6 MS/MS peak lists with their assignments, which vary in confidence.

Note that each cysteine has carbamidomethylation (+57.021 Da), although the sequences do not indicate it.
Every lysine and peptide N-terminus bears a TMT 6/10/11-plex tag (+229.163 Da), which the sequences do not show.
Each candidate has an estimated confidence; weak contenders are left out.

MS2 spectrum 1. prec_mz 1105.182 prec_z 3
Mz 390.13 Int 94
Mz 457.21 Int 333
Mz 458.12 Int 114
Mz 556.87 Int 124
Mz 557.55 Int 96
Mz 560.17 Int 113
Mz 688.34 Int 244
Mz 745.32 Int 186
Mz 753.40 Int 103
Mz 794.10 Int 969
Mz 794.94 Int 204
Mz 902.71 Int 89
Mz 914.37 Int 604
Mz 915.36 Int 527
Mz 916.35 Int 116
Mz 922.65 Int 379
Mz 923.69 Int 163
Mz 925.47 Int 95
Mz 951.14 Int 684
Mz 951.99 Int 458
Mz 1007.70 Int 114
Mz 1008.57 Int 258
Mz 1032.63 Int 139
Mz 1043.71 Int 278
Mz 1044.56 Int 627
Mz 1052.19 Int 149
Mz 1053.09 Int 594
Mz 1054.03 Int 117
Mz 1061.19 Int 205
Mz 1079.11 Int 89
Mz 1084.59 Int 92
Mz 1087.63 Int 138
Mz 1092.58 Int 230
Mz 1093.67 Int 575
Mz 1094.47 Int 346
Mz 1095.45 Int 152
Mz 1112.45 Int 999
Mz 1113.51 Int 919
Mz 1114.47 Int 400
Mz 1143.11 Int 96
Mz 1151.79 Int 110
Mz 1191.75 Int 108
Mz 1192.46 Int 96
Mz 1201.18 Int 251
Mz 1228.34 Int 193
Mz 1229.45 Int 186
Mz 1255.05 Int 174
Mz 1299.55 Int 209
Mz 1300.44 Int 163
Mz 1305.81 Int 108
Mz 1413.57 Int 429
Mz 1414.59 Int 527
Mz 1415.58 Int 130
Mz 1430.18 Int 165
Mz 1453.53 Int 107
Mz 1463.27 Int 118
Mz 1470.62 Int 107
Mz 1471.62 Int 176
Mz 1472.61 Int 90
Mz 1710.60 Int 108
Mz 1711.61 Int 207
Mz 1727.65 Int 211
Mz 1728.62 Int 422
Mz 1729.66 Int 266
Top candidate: QVPGAAGDSSEANGPCPS(ph)PIPTPEQGLSQR (very likely); QVPGAAGDSSEANGPCPSPIPT(ph)PEQGLSQR (long shot)
The fragments leave the site open.
Modifications: phosphorylation on S18
Elemental formula: C132[13C]4H219N39[15N]O52PS
Matched intensity: 43%
Protein: Paralemmin-3 (PALM3, A6NDB9)
Ion assignments for the first candidate:
390.13 y3
457.21 b2
458.12 b2 M+1
556.87 y10^2
560.17 y5
688.34 y6
745.32 y13^2 or y14-H3PO4^2
753.40 b6
794.10 y14^2
914.37 y8
922.65 y16^2
925.47 b8
951.14 y17^2
1007.70 y18^2
1043.71 y19^2
1092.58 b20-H2O^2
1112.45 y10
1151.79 b22-H3PO4^2 or y21^2
1299.55 b12
1300.44 b12 M+1
1413.57 b13
1453.53 b14-NH3 or b27-H2O^2
1470.62 b14
1471.62 y13-H2O
1727.65 b16

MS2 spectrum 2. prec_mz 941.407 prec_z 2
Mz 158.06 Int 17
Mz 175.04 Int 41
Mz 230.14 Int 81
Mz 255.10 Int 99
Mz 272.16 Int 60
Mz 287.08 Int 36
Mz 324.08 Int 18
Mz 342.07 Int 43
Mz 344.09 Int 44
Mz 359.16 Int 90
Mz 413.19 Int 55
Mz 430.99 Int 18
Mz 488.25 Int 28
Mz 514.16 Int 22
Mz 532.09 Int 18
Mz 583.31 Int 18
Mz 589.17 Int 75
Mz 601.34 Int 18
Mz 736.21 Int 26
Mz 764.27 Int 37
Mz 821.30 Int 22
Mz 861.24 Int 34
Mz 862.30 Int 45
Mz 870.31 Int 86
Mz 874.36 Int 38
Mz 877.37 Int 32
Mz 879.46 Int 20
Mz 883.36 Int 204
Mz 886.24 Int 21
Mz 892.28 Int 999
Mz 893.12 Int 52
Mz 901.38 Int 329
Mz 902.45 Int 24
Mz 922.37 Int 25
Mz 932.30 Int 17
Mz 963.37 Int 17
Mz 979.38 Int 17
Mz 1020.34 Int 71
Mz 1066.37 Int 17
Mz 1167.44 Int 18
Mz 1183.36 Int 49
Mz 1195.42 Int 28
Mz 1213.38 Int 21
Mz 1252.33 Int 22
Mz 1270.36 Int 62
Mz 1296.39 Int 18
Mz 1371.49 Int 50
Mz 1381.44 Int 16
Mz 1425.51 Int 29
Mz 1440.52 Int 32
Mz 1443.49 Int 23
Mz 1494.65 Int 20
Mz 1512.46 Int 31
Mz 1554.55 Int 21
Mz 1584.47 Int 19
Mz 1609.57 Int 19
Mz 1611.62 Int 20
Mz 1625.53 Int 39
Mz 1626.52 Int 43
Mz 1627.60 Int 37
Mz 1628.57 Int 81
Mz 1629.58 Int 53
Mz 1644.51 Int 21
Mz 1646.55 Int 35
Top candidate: GGS(ph)TSYGTGSETESPR (toss-up); GGSTS(ph)YGTGSETESPR (toss-up); GGST(ph)SYGTGSETESPR (long shot)
The fragments leave the site open.
Protein: Fibrinogen alpha chain (FGA, P02671)
Ion assignments for the first candidate:
175.04 y1
255.10 y2-NH3
272.16 y2
287.08 b1
342.07 y3-NH3
344.09 b2
359.16 y3
413.19 b3-H3PO4
488.25 y4
514.16 b4-H3PO4
589.17 y5
601.34 b5-H3PO4
764.27 b6-H3PO4
821.30 b7-H3PO4
892.28 precursor-H3PO4^2
901.38 b7-H2O
902.45 b7-H2O M+1
922.37 b8-H3PO4
963.37 y9
979.38 b9-H3PO4
1066.37 b10-H3PO4
1183.36 y11
1195.42 b11-H3PO4
1270.36 y12
1371.49 y13
1425.51 b13-H3PO4
1440.52 y14-H3PO4
1512.46 b14-H3PO4
1609.57 b15-H3PO4

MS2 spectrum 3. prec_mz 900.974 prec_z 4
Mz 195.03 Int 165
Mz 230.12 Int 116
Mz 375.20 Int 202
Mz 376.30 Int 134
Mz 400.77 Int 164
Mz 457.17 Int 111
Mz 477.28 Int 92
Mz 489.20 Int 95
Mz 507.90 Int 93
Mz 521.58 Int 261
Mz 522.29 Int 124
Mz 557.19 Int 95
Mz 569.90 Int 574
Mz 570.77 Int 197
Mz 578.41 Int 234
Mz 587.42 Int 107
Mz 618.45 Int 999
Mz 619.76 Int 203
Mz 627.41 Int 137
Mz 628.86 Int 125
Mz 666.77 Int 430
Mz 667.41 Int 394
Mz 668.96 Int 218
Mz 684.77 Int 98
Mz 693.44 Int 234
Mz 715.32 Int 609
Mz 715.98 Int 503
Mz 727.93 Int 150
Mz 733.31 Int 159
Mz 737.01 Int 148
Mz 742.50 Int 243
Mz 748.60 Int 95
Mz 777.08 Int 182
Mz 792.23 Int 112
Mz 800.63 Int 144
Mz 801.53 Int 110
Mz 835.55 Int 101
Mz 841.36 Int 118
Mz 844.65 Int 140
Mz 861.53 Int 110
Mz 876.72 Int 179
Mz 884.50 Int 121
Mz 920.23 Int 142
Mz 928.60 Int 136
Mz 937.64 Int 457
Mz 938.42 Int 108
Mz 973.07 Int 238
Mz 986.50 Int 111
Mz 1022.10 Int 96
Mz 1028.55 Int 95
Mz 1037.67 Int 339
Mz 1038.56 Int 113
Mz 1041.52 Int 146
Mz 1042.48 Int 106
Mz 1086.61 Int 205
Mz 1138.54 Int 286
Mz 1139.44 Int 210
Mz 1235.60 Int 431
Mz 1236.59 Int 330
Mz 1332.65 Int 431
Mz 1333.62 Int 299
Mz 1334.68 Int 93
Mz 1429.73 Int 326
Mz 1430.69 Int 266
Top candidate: S(ph)KGSLEITESQSADAEPPPPPKPDLSR (likely); SKGS(ph)LEITESQSADAEPPPPPKPDLSR (long shot)
The fragments leave the site open.
Protein: Palmitoyltransferase ZDHHC5 (ZDHHC5, Q9C0B5)
Ion assignments for the first candidate:
375.20 y3
400.77 b4-H3PO4^2
457.17 b5-H3PO4^2
569.90 y8^2
578.41 b7-H3PO4^2
618.45 y9^2
627.41 b7^2
628.86 b8-H3PO4^2
666.77 y10^2
693.44 b9-H3PO4^2
715.32 y11^2
737.01 b10-H3PO4^2
742.50 b9^2
844.65 b12-H3PO4^2
876.72 precursor-H3PO4^4
937.64 b14-H3PO4^2
973.07 b15-H3PO4^2 or b22-H3PO4^3
986.50 b14^2
1022.10 b15^2
1037.67 b16-H3PO4^2
1041.52 y7
1086.61 b16^2
1138.54 y8
1139.44 y8 M+1
1235.60 y9
1236.59 y9 M+1
1332.65 y10
1333.62 y10 M+1
1429.73 y11
1430.69 y11 M+1

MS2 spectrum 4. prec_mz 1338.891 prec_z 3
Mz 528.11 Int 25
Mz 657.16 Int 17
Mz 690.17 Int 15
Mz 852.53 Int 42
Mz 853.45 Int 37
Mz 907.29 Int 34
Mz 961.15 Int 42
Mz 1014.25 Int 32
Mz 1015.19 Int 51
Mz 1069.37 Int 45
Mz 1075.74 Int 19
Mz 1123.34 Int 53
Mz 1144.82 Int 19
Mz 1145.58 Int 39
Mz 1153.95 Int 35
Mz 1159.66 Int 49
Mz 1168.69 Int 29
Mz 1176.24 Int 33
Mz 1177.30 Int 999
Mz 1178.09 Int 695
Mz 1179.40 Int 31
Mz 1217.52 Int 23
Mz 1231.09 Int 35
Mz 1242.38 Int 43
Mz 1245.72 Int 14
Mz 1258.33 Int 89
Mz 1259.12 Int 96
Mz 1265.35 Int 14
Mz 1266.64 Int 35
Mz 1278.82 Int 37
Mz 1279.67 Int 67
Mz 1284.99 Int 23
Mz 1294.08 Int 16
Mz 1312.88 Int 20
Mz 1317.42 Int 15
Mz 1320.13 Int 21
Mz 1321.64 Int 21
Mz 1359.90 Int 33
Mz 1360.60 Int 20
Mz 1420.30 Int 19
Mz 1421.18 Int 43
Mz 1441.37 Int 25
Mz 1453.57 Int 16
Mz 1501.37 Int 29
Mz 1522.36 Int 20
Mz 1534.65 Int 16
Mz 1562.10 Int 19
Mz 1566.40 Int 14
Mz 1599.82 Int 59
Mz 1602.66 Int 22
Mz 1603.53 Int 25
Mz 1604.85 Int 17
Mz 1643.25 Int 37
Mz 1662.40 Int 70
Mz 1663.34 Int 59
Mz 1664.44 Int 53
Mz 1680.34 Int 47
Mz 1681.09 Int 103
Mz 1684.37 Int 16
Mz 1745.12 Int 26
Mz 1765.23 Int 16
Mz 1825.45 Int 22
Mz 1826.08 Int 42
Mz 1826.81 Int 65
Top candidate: unknown

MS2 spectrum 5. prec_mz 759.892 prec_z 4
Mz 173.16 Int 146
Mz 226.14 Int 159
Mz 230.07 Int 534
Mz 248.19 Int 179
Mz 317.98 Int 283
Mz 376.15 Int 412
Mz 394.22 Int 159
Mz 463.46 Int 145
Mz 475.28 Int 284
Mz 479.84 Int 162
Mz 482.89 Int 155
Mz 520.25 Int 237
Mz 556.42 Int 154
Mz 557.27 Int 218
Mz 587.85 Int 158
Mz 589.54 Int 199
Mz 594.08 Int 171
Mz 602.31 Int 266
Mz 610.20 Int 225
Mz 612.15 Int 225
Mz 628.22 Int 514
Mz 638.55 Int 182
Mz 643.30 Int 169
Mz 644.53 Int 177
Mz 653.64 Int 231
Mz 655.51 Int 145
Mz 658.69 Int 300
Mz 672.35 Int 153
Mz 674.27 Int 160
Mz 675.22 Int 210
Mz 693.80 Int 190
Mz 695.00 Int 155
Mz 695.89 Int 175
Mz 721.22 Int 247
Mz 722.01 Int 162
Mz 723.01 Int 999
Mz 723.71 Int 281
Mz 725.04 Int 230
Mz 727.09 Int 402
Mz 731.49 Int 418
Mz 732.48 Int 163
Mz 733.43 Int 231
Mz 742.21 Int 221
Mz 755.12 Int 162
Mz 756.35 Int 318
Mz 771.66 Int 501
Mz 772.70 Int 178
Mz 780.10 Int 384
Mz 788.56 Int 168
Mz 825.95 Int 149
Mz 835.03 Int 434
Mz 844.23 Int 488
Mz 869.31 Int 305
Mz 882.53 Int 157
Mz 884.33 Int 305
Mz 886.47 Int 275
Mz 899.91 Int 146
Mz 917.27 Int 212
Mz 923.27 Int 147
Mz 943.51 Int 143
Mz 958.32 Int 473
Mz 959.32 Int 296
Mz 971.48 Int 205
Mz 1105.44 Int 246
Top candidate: LDVATDNFFQNPELYIRES(ph)VK (very likely)
Modifications: phosphorylation on S19
Elemental formula: C129[13C]8H213N30[15N]2O43P
Matched intensity: 34%
Protein: DCN1-like protein 1 (DCUN1D1, Q96GG9)
Ion assignments:
376.15 y1
475.28 y2
557.27 b3
602.31 y7^2
610.20 b4-H2O or y8-H3PO4^2
628.22 b4
693.80 y14^3
723.01 y10-H3PO4^2
771.66 y10^2
780.10 y11-H3PO4^2
844.23 b6
917.27 b14^2 or y13-H3PO4^2
958.32 b7
959.32 b7 M+1

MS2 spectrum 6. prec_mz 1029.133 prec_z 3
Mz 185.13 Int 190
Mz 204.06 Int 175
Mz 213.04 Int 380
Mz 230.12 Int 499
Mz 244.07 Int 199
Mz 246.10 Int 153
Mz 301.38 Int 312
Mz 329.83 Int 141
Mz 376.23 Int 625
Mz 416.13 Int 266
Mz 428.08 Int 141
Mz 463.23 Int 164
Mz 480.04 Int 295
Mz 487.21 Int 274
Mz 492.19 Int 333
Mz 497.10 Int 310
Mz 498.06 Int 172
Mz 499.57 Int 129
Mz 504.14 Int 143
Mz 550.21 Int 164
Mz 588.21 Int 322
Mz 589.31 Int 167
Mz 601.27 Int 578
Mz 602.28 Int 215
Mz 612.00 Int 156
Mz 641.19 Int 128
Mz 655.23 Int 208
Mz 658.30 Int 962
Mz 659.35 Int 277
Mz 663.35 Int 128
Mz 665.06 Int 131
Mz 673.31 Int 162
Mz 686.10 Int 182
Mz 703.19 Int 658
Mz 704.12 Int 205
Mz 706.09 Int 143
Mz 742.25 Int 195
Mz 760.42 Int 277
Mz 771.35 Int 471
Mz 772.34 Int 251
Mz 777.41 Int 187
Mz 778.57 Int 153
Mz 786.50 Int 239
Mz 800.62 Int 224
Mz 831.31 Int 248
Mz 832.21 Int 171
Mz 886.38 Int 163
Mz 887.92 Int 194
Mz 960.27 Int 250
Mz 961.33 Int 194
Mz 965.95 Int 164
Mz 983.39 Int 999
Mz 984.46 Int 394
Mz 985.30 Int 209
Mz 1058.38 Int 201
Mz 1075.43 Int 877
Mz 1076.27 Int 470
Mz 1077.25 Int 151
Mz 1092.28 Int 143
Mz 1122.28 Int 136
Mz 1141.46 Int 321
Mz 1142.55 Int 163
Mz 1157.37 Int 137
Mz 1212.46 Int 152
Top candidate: WATDQEDCS(ph)DQDLAGTPDLGPQK (likely); WATDQEDCSDQDLAGT(ph)PDLGPQK (long shot)
The fragments leave the site open.
Protein: Protein cordon-bleu (COBL, O75128)
Ion assignments for the first candidate:
301.38 y3^2
329.83 y4^2
376.23 y1
416.13 b1
487.21 b2
492.19 y7^2
504.14 y2
588.21 b3
589.31 b3 M+1
601.27 y3
602.28 y3 M+1
658.30 y4
659.35 y4 M+1
663.35 y11^2
703.19 b4
704.12 b4 M+1
771.35 y5
772.34 y5 M+1
831.31 b5
832.21 b5 M+1
886.38 y6
960.27 b6
961.33 b6 M+1
983.39 y7
984.46 y7 M+1
1058.38 b7-NH3
1075.43 b7
1076.27 b7 M+1
1141.46 y9
1142.55 y9 M+1
1212.46 y10

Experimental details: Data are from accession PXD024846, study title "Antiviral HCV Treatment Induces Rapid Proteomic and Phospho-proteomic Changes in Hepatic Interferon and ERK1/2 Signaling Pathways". The sample comes from Homo sapiens. Instrument | Orbitrap Fusion. Expect fragment mass errors of up to 0.5 m/z.